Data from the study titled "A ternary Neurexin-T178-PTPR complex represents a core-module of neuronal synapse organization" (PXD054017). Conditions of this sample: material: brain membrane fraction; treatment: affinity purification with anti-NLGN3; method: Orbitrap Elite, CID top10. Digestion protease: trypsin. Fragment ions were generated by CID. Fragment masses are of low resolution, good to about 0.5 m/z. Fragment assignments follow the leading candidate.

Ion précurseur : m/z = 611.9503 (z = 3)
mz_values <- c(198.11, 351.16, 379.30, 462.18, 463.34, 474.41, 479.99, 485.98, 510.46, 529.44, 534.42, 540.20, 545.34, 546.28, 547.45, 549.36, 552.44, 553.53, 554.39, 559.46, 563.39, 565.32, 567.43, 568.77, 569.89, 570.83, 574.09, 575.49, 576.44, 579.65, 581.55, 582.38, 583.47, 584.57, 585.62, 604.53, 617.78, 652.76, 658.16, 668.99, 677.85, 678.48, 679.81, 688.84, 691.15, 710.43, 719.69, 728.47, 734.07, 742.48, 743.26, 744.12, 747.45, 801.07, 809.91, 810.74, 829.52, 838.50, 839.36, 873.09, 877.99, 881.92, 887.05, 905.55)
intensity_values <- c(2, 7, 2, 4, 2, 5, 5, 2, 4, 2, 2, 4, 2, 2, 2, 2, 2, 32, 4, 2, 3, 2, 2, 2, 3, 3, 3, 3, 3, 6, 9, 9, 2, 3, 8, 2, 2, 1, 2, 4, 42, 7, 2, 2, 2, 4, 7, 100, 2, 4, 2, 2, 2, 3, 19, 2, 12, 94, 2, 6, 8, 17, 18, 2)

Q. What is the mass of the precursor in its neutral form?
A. From (m/z − 1.00728) × 3 we get 1832.829 Da.

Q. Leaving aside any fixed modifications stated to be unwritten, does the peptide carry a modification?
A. No modifications to list.

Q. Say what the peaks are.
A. 474.41 is y(3), 742.48 is y(5), 510.46 is y(7)²⁺, 677.85 is y(10)²⁺, 809.91 is y(12)²⁺, 838.50 is y(13)²⁺, 881.92 is y(14)²⁺, 829.52 is y(13)-H2O²⁺, 582.38 is y(14)-H2O³⁺, 710.43 is b(7)-H2O, 553.53 is y(8)²⁺ or y(13)-H2O³⁺, 728.47 is y(11)²⁺ or b(7)

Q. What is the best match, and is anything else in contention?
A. ASGYTFTSNYMHWIR, 0.99